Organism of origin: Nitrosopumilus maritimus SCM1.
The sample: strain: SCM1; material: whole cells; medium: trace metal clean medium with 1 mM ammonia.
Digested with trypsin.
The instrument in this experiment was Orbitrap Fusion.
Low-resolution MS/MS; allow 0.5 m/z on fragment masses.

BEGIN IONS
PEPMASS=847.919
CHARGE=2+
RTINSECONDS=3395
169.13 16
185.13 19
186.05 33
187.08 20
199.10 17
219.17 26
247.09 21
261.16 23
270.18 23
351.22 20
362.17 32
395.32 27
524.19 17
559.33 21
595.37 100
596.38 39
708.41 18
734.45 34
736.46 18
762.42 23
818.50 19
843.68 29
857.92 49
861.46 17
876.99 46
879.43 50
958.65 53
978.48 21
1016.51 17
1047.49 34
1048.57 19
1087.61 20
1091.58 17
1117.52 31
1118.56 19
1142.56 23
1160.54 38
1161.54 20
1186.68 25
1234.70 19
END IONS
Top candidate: GQADMMVDDAILLFR - low
Fragment ions: 169.13: b2-NH3, 186.05: b2, 1016.51: b10-H2O